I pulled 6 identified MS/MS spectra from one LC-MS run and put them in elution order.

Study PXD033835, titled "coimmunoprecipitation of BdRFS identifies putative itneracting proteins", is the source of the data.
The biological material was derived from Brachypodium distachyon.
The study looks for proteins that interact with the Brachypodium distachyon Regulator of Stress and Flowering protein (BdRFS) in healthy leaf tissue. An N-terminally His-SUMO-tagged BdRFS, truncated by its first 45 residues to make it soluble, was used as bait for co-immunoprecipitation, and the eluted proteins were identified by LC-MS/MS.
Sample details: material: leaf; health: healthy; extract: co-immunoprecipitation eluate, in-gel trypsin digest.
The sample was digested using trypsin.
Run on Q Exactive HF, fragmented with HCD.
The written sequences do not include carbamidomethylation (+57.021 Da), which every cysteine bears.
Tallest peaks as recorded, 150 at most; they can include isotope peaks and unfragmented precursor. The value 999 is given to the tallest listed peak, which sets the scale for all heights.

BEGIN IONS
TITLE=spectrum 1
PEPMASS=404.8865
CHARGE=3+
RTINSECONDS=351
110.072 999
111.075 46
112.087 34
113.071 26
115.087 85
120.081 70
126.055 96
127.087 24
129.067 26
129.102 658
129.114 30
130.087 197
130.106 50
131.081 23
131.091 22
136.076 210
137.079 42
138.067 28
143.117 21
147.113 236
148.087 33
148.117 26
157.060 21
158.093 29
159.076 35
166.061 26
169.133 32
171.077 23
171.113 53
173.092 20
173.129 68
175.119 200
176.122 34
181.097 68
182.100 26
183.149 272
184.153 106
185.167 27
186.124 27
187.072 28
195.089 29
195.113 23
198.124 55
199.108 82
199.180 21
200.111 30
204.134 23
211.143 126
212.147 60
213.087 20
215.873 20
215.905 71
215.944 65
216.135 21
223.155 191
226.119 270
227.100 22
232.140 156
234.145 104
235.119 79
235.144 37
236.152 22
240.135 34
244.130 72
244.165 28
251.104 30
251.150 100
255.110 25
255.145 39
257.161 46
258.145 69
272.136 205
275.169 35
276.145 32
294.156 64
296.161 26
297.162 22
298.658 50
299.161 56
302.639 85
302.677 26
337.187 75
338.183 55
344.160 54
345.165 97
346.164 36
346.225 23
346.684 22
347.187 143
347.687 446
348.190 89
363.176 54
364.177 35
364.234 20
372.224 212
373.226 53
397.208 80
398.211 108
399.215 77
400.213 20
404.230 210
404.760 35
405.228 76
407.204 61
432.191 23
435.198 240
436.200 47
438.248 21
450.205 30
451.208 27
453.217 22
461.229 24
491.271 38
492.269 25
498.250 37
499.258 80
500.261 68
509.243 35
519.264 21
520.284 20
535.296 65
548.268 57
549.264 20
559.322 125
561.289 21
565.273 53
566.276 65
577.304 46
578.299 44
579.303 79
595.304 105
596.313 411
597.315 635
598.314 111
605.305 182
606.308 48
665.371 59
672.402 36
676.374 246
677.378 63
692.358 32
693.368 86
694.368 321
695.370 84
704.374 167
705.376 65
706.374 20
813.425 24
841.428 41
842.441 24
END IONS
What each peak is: {"147.11": "y1 +K", "275.17": "y2 +Q", "372.22": "y3 +P", "255.15": "y4++ +H", "665.37": "y6 +GV", "272.14": "b2 +RD", "435.20": "b3 +Y", "605.31": "b5 +LG", "704.37": "b6 +V", "841.43": "b7 +H", "129.10": "y1-H2O", "130.09": "y1-NH3", "257.16": "y2-H2O", "258.15": "y2-NH3", "491.27": "y4-H2O", "255.11": "b2-NH3", "461.23": "b8-NH3++", "129.11": "a1", "407.20": "a3", "676.37": "a6", "294.16": "internal-GVH", "363.18": "internal-HPQ", "110.07": "imm(H)", "112.09": "imm(R-NH3)", "136.08": "imm(Y)", "111.08": "imm(H) isotope", "130.11": "y1-H2O isotope", "131.09": "y1-NH3 isotope", "137.08": "imm(Y) isotope", "148.12": "y1 isotope", "373.23": "y3 isotope", "436.20": "b3 isotope", "606.31": "b5 isotope", "677.38": "a6 isotope", "705.38": "b6 isotope", "706.37": "b6 2nd isotope"}
Sequences that fit:
  RDYLGVHPQK [0.99]

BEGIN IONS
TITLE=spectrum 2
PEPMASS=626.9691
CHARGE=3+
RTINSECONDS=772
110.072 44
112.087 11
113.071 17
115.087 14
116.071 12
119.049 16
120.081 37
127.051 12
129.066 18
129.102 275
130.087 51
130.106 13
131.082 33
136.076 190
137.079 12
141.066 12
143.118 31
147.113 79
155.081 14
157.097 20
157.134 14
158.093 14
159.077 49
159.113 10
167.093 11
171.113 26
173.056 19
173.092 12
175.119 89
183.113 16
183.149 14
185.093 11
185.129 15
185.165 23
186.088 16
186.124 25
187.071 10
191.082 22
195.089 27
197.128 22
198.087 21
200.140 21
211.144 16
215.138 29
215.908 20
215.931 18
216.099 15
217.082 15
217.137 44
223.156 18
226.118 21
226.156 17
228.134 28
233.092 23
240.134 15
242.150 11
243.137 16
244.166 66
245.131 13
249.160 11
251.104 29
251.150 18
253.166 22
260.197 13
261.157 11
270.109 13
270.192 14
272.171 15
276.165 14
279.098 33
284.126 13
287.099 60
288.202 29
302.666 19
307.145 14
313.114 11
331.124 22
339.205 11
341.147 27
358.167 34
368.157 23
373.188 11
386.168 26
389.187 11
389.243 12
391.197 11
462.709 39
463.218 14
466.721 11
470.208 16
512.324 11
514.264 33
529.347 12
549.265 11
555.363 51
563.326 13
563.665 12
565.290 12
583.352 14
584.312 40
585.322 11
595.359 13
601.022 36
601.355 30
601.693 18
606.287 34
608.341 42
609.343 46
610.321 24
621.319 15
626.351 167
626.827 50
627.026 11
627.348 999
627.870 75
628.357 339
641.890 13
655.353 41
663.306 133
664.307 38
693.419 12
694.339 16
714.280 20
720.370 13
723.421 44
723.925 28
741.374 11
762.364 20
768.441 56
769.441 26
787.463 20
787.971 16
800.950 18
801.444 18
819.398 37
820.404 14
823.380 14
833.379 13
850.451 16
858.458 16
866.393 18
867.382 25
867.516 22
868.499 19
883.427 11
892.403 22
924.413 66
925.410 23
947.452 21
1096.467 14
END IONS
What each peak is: {"147.11": "y1 +K", "261.16": "y2 +N", "131.08": "y2++", "549.27": "y6", "606.29": "y7 +G", "663.31": "y8 +G", "762.36": "y9 +V", "819.40": "y10 +G", "947.45": "y12 +GA", "245.13": "b2 +MI", "833.38": "b8", "129.10": "y1-H2O", "130.09": "y1-NH3", "217.14": "a2", "130.11": "y1-H2O isotope", "664.31": "y8 isotope", "820.40": "y10 isotope"}
Sequences that fit:
  MIGETTEAVGAGVGGGSSGNK [0.90]
Probably mixed in: GTGDPLEDYCK (2+, m/z 627.77): b2 159.08, b3 216.10, y2 307.15, b4 331.12, y3 470.21, y5 714.28, y7 924.41, y9 1096.47

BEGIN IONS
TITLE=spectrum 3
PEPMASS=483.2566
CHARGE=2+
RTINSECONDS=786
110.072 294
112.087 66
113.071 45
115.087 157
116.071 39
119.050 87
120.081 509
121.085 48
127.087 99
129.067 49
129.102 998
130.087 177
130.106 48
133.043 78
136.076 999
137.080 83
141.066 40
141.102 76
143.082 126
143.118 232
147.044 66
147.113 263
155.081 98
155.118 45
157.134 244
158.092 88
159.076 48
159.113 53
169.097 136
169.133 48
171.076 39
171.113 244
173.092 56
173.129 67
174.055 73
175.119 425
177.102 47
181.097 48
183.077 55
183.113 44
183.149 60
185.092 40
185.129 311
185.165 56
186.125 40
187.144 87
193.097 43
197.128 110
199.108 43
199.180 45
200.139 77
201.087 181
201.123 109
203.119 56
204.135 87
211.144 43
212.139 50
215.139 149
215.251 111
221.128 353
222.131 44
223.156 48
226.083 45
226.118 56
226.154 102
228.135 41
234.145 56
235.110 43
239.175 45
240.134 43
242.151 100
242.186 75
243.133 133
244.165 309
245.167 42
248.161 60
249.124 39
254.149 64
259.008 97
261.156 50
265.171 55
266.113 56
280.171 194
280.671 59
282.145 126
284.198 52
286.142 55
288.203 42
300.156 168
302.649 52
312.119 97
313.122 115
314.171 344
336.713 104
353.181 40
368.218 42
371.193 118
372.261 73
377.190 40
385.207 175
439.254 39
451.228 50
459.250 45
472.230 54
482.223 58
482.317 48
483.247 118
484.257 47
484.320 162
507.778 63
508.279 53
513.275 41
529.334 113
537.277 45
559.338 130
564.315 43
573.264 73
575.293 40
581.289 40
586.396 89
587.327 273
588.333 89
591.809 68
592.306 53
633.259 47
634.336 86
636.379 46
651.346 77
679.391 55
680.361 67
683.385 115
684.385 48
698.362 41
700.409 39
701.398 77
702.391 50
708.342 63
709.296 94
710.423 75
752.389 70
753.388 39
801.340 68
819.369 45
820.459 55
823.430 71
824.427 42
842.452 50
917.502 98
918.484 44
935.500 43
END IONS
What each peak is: {"175.12": "y1 +R", "451.23": "y3 +FE", "564.32": "y4 +L", "651.35": "y5 +S", "752.39": "y6 +T", "823.43": "y7 +A", "143.08": "b2 +AA", "158.09": "y1-NH3", "115.09": "a2", "186.13": "a3", "112.09": "imm(R-NH3)", "120.08": "imm(F)", "121.09": "imm(F) isotope", "753.39": "y6 isotope", "824.43": "y7 isotope"}
Sequences that fit:
  AAATSLFER [0.90]

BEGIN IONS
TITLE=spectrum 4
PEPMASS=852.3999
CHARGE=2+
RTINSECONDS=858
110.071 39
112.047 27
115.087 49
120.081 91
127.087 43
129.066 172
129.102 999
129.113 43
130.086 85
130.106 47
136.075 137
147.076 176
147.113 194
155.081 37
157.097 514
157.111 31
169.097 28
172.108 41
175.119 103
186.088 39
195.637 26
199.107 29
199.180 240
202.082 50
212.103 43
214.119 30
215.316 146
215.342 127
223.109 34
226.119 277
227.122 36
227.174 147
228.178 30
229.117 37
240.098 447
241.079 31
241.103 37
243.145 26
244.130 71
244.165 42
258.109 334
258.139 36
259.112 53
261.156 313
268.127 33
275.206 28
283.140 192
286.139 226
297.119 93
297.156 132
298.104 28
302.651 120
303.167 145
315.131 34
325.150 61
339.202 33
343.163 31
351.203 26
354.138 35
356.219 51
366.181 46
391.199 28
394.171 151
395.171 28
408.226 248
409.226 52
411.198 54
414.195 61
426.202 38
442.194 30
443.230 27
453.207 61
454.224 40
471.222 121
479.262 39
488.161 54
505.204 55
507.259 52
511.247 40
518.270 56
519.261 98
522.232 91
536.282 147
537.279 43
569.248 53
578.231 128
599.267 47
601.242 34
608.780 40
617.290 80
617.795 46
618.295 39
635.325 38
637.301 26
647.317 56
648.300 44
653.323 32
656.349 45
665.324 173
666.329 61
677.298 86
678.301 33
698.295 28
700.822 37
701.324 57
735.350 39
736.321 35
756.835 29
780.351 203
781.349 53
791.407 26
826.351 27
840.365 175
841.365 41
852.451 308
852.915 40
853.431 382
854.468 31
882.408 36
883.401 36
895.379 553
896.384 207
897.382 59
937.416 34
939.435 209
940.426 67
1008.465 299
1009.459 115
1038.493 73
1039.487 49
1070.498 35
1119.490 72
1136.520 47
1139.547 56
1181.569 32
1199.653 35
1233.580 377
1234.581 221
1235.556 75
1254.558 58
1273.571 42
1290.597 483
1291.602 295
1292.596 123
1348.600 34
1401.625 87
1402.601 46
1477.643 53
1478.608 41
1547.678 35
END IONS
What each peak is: {"147.11": "y1 +K", "261.16": "y2 +N", "408.23": "y3 +F", "536.28": "y4 +Q", "665.32": "y5 +E", "780.35": "y6 +D", "895.38": "y7 +D", "1008.47": "y8 +I", "1136.52": "y9 +Q", "1233.58": "y10 +P", "617.29": "y10++", "1290.60": "y11 +G", "157.10": "b2 +GV", "286.14": "b3 +E", "414.20": "b4 +Q", "471.22": "b5 +G", "130.09": "y1-NH3", "243.15": "y2-H2O", "244.13": "y2-NH3", "391.20": "y3-NH3", "518.27": "y4-H2O", "519.26": "y4-NH3", "647.32": "y5-H2O", "648.30": "y5-NH3", "1119.49": "y9-NH3", "608.78": "y10-NH3++", "1273.57": "y11-NH3", "1401.63": "y12-NH3", "700.82": "y12-H2O++", "701.32": "y12-NH3++", "268.13": "b3-H2O", "453.21": "b5-H2O", "791.41": "b8-H2O", "129.10": "a2", "127.09": "internal-GP-CO", "155.08": "internal-GP", "186.09": "internal-QG", "226.12": "internal-PQ", "229.12": "internal-VE", "240.10": "internal-EQ-H2O", "258.11": "internal-EQ", "283.14": "internal-QGP", "297.12": "internal-EQG-H2O", "315.13": "internal-EQG", "339.20": "internal-PQI", "411.20": "internal-QGPQ", "488.16": "internal-DDEQ", "698.30": "internal-PQIDDE", "120.08": "imm(F)", "130.11": "a2 isotope", "227.12": "internal-PQ isotope", "241.10": "internal-EQ-H2O isotope", "259.11": "internal-EQ isotope", "409.23": "y3 isotope", "617.80": "y10++ isotope", "618.30": "y10++ 2nd isotope", "666.33": "y5 isotope", "781.35": "y6 isotope", "896.38": "y7 isotope", "897.38": "y7 2nd isotope", "1009.46": "y8 isotope", "1234.58": "y10 isotope", "1291.60": "y11 isotope", "1292.60": "y11 2nd isotope"}
Sequences that fit:
  GVEQGPQIDDEQFNK [0.99]

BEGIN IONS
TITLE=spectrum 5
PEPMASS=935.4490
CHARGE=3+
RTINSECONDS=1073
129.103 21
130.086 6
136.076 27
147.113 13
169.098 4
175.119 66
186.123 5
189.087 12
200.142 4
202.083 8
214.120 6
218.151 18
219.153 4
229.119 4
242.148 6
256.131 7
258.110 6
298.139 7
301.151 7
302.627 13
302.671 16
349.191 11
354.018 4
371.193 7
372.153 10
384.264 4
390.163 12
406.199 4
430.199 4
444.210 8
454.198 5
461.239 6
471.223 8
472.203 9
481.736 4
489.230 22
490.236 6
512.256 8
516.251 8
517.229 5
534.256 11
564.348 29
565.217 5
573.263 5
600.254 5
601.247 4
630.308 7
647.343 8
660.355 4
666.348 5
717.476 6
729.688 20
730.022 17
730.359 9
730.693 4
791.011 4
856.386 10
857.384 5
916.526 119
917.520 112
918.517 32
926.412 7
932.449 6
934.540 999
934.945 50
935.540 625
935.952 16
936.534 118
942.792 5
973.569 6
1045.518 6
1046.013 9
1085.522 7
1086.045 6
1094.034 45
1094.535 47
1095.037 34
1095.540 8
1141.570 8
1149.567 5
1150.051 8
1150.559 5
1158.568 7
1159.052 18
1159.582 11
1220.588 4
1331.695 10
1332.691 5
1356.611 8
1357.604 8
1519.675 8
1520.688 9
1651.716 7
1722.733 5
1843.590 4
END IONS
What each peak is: {"175.12": "y1 +R", "973.57": "y8", "1331.70": "y12", "666.35": "y12++", "932.45": "y18++", "1045.52": "y20++ +PE", "1094.03": "y21++ +P", "1158.57": "y22++ +E", "189.09": "b2 +ST", "390.16": "b4 +SN", "489.23": "b5 +V", "1085.52": "y21-NH3++", "1149.57": "y22-H2O++", "1150.05": "y22-NH3++", "258.11": "b3-H2O", "372.15": "b4-H2O", "471.22": "b5-H2O", "472.20": "b5-NH3", "600.25": "b6-H2O", "601.25": "b6-NH3", "461.24": "a5", "214.12": "internal-AAA", "301.15": "internal-SNV", "573.26": "internal-PEFGAA", "490.24": "b5 isotope", "1046.01": "y20++ isotope", "1094.54": "y21++ isotope", "1095.04": "y21++ 2nd isotope", "1095.54": "y21++ 3rd isotope", "1150.56": "y22-NH3++ isotope", "1332.69": "y12 isotope"}
Sequences that fit:
  STSNVEPPEFGAAADGDADRNMVLGKR [0.90]

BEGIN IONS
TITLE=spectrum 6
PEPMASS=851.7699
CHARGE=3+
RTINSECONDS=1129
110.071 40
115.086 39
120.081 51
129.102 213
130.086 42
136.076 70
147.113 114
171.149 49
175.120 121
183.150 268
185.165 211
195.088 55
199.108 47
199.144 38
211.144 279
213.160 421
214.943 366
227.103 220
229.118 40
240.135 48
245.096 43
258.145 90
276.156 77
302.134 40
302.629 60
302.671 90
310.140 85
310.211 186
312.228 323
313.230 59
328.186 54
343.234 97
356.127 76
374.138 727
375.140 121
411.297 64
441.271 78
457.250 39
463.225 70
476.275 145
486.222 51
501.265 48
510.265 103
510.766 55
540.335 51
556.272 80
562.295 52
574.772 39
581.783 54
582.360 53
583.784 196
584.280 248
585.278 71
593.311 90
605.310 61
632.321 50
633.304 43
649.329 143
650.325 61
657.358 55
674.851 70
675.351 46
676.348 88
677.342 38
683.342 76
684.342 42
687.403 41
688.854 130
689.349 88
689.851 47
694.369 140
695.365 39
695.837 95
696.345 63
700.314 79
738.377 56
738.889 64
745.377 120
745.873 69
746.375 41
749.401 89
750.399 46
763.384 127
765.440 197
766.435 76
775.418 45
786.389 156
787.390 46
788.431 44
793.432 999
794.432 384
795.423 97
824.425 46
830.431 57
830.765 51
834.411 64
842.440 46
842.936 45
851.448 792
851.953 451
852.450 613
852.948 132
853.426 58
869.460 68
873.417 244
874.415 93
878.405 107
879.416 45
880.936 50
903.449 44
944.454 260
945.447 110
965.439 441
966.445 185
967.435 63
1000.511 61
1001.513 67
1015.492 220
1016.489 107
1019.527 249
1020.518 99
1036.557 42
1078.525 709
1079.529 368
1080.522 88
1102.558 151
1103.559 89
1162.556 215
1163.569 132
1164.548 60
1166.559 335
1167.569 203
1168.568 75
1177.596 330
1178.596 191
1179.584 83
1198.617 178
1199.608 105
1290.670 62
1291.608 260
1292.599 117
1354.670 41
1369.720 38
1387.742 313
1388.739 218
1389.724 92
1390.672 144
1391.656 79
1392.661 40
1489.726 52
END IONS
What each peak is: {"147.11": "y1 +K", "276.16": "y2 +E", "476.28": "y4 +SI", "605.31": "y5 +E", "676.35": "y6 +A", "763.38": "y7 +S", "878.41": "y8 +D", "965.44": "y9 +S", "1078.53": "y10 +I", "1177.60": "y11 +V", "1290.67": "y12 +L", "1387.74": "y13 +P", "880.94": "y16++ +PEM[+15.9949]", "195.09": "b2 +GH", "593.31": "b5 +RIE", "694.37": "b6 +T", "793.43": "b7 +V", "1019.53": "b9 +PE", "510.27": "b9++", "1166.56": "b10 +M[+15.9949]", "583.78": "b10++", "632.32": "b11++ +P", "688.85": "b12++ +L", "738.38": "b13++ +V", "129.10": "y1-H2O", "130.09": "y1-NH3", "258.15": "y2-H2O", "745.38": "y7-H2O", "1369.72": "y13-H2O", "677.34": "b6-NH3", "775.42": "b7-H2O", "1001.51": "b9-H2O", "501.27": "b9-H2O++", "1102.56": "b10-CH4SO", "574.77": "b10-H2O++", "1199.61": "b11-CH4SO", "765.44": "a7", "830.43": "precursor-CH4SO+++", "310.21": "internal-PLV", "356.13": "internal-PEM[+15.9949]-H2O", "374.14": "internal-PEM[+15.9949]", "457.25": "internal-M[+15.9949]PLV", "683.34": "internal-PEM[+15.9949]PLV", "110.07": "imm(H)", "375.14": "internal-PEM[+15.9949] isotope", "510.77": "b9++ isotope", "684.34": "internal-PEM[+15.9949]PLV isotope", "689.35": "b12++ isotope", "689.85": "b12++ 2nd isotope", "746.38": "y7-H2O isotope", "794.43": "b7 isotope", "830.77": "precursor-CH4SO+++ isotope", "879.42": "y8 isotope", "966.45": "y9 isotope", "1079.53": "y10 isotope", "1103.56": "b10-CH4SO isotope", "1167.57": "b10 isotope", "1168.57": "b10 2nd isotope", "1178.60": "y11 isotope", "1388.74": "y13 isotope"}
Sequences that fit:
  GHRIETVPEM[+15.9949]PLVISDSAESIEK [0.99]